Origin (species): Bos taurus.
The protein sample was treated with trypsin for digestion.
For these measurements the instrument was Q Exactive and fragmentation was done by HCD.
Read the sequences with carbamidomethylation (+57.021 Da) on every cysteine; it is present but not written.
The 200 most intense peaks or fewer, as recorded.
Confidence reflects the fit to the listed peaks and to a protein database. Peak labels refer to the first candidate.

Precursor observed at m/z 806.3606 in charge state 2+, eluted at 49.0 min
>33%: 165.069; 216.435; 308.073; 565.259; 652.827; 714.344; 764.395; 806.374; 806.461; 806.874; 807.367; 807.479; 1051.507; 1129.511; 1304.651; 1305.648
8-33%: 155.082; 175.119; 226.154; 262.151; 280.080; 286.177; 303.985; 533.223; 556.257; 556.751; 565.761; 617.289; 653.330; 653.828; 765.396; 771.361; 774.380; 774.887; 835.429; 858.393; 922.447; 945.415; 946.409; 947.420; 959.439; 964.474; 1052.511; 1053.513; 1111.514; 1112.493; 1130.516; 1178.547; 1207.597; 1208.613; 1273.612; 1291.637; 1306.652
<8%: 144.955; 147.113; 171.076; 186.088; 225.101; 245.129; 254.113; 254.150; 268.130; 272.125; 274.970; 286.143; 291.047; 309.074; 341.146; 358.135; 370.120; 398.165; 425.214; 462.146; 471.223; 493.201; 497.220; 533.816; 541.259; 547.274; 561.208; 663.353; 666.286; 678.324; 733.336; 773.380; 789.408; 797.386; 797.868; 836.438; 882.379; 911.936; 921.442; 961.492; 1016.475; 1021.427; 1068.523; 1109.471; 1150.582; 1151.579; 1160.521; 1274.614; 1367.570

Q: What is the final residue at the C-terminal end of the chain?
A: Arginine (R).

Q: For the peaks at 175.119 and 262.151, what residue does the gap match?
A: For a gap of 87.032, the match is serine (S), with residue mass 87.032.

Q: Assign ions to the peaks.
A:
175.12  y1
254.15  internal PGV
262.15  y2
280.08  a2
308.07  b2
309.07  b2 13C
425.21  y3
462.15  b4
497.22  b5-CH4SO
541.26  internal PGVSEA
652.83  y12^2+
653.33  y12^2+ 13C
653.83  y12^2+ 13C2
764.40  y6
765.40  y6 13C
835.43  y7
836.44  y7 13C
964.47  y8
1051.51  y9
1052.51  y9 13C
1053.51  y9 13C2
1150.58  y10
1151.58  y10 13C
1207.60  y11
1304.65  y12
1305.65  y12 13C
1306.65  y12 13C2

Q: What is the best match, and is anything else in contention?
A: M(+15.99)CPGVSEAPELYSR
Assignment confidence: high

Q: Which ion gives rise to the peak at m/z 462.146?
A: What appears at m/z 462.146 is b4, namely the first 4 residues (MCPG), charge 1+.

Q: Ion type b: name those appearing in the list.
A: b2 and b4.

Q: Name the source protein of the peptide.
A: Mas-related G-protein coupled receptor member F (MRGPRF, Q17QL0), residues 17 to 30.